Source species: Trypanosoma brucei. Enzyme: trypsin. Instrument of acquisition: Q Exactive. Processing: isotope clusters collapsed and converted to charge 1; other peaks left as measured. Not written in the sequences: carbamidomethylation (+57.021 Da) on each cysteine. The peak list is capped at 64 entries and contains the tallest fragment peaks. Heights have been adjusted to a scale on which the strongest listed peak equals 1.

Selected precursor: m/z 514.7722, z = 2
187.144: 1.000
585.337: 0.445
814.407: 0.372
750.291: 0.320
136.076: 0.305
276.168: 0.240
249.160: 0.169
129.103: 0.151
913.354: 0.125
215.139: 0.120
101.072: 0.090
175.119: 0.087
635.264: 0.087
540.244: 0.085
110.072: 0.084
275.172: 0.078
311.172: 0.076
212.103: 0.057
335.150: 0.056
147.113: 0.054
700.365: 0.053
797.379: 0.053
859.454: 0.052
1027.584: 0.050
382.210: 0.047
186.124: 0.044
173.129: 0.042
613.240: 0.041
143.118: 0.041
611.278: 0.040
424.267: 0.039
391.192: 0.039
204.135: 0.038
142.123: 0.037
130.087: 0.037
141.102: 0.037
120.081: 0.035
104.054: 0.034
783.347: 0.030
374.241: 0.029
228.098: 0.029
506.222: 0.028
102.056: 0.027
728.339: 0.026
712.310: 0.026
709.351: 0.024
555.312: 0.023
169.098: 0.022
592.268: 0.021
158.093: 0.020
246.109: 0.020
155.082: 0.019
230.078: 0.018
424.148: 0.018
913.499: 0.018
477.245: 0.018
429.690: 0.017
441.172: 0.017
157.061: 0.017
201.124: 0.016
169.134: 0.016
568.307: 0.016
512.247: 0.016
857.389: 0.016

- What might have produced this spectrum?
  1. TINDPNVAGK, 99%

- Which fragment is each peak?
  y1-H2O	129.103
y1-NH3	130.087
y1	147.113
y2-H2O	186.124
a2	187.144
y2	204.135
PN internal	212.103
b2	215.139
ND internal	230.078
y3	275.172
b3-H2O	311.172
y4	374.241
PNVA internal	382.210
NDPN internal	441.172
y6-NH3	568.307
y6	585.337
y7	700.365
y8-NH3	797.379
y8	814.407

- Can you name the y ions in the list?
  y1, y2, y3, y4, y6, y7 and y8.

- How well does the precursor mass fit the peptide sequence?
  Since the calculated m/z is 514.7722, the error works out to 0.0 ppm.